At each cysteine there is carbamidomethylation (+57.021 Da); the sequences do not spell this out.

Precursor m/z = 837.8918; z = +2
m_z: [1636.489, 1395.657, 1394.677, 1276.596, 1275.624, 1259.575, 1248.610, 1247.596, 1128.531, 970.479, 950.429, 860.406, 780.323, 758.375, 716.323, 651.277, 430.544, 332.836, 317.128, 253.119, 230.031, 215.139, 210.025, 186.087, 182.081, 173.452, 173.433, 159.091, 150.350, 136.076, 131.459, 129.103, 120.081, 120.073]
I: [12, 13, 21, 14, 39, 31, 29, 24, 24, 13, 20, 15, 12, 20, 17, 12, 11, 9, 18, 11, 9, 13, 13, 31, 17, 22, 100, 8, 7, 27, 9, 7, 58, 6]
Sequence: ANMVWRPDTGFFAY
P(correct): 99%
Modifications: none
Elemental formula: C79H107N19O20S
Calculated mass: 1673.7660 Da
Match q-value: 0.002
Organism: Mus musculus
Neutral mass: 1673.769 Da
Matched peaks: {"y1": 182.081, "y2": 253.119, "y10": 1259.575, "b2": 186.087, "b3": 317.128, "b6": 758.375, "b10": 1128.531, "immonium F": 120.081, "immonium Y": 136.076, "immonium W": 159.091}

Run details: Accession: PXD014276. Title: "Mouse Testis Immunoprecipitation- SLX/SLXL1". Species of origin: Mus musculus. Immunoprecipitation of SLX/SLXL1 from mouse testis lysate followed by mass spectrometry. Testes from wild type, Slx knockout, Slxl1 knockout and double knockout males were compared to identify interacting proteins. Conditions of this sample: material: testis lysate; treatment: SLX/SLXL1 antibody immunoprecipitation. The proteins had been digested by trypsin. Fragmentation used: HCD.